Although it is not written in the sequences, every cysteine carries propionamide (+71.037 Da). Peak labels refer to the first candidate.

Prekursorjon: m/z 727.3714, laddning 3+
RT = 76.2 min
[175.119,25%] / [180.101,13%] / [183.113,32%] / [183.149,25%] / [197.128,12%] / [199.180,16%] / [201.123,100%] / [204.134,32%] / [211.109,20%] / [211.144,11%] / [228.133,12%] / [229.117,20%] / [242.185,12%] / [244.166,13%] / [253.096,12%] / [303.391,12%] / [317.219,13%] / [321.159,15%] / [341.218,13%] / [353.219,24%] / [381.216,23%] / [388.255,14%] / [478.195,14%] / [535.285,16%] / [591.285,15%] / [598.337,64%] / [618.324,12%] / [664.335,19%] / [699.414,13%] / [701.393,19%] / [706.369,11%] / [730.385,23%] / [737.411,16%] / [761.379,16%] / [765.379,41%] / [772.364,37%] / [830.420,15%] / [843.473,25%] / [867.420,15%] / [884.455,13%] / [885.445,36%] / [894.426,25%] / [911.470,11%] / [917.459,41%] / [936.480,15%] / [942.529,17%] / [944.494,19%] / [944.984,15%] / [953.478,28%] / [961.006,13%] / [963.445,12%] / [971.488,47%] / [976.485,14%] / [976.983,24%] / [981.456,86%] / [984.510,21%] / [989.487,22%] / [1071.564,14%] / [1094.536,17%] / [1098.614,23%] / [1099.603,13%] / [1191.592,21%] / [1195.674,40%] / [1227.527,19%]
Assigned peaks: 204.134 y2 | 317.219 y3 | 388.255 y4 | 535.285 y5 | 664.335 y6 | 765.379 y7 | 894.426 y8 | 981.456 y9 | 1094.536 y10 | 1191.592 y11 | 976.485 y18++ | 229.117 b2 | 989.487 b9 | 830.420 y8-CH4SO | 917.459 y9-CH4SO | 963.445 y9-H2O | 944.494 y18-CH4SO++ | 211.109 b2-H2O | 381.216 b4-H2O | 737.411 b7-H2O | 884.455 b8-H2O | 885.445 b8-NH3 | 971.488 b9-H2O | 201.123 a2 | 183.149 internal PL-CO | 211.144 internal PL | 242.185 internal LK | 478.195 internal KDM(+15.99)S | 976.983 y18++ M+1
Suggested sequence: EVGLLKDM(+15.99)SPLSETEM(+15.99)ALGK, probability 0.99
PTMs: oxidation on M8 and oxidation on M16; Formula: C92H158N22O34S2; Theoretical neutral mass: 2179.0752 Da; Error: +7.9 ppm; Share of listed intensity explained: 53%; Backbone bonds with an ion: 11 of 19; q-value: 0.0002; Species: Homo sapiens; Observed mass: 2179.092 Da; Order not shown by the fragments: E1-V2, G3-S9, G19-K20

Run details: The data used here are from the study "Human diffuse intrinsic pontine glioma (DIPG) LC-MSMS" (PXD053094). Species sampled: Homo sapiens. The study examines how H3.3K27M oncohistones drive CREB5/ID1 expression to sustain stem-like states in diffuse intrinsic pontine glioma cells, and how CREB5 cooperates with BRG1. Flag-tag immunoprecipitation coupled with mass spectrometry was used to identify interaction partners of a Flag-tagged bait, compared with an empty-vector control. Cleavage enzyme: trypsin. The fragmentation method was HCD, and the measurements were made on Q Exactive HF.